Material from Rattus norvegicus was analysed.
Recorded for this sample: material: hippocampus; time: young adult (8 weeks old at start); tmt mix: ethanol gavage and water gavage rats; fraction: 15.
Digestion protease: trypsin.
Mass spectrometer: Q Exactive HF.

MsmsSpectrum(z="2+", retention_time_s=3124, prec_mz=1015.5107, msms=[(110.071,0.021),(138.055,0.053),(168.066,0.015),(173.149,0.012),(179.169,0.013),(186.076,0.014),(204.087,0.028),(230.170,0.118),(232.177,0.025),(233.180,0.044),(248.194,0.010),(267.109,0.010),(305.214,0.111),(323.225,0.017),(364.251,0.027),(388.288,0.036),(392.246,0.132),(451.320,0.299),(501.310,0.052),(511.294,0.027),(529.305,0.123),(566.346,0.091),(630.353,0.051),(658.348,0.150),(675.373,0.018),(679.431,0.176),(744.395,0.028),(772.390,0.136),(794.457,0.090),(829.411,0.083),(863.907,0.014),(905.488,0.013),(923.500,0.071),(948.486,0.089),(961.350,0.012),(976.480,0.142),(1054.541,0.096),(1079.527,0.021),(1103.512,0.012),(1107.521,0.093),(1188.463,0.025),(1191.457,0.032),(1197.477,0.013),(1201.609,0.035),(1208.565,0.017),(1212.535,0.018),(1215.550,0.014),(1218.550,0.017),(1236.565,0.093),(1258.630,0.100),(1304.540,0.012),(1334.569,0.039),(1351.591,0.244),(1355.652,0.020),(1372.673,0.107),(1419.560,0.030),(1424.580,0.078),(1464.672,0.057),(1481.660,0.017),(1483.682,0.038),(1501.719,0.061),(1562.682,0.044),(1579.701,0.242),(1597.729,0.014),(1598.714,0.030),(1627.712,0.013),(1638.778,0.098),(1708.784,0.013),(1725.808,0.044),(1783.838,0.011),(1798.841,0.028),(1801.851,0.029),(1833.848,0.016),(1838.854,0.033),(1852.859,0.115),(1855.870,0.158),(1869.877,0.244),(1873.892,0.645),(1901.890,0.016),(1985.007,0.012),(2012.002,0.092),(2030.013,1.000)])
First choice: [+304.2071]-SHENGFMEDLDK[+304.2071] - 0.99
Precursor error: -0.2 ppm
Bond coverage: 11 of 11
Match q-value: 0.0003
From protein: Glutamate receptor ionotropic, NMDA 1 (Grin1, P35439)
Measured neutral mass: 2029.007 Da
Fragment ions: 2030.013 [precursor], 451.320 [y1], 1351.591 [b9], 1579.701 [b11], 679.431 [y3], 658.348 [b3], 976.480 [b6], 772.390 [b4], 392.246 [b1], 529.305 [b2], 305.214 [intact tag], 1372.673 [y9], 1258.630 [y8], 1638.778 [y11], 1054.541 [y6], 1236.565 [b8], 1107.521 [b7], 566.346 [y2], 794.457 [y4], 948.486 [a6], 829.411 [b5], 923.500 [y5], 1501.719 [y10], 1464.672 [b10], 501.310 [a2], 630.353 [a3], 1562.682 [b11-NH3], 1334.569 [b9-NH3], 1201.609 [y7], 744.395 [a4], 511.294 [b2-H2O], 364.251 [a1], 1079.527 [a7], 110.071 [imm. H], 1355.652 [y9-NH3], 1218.550 [b8-H2O], 1208.565 [a8], 905.488 [y5-H2O], 267.109 [int HE]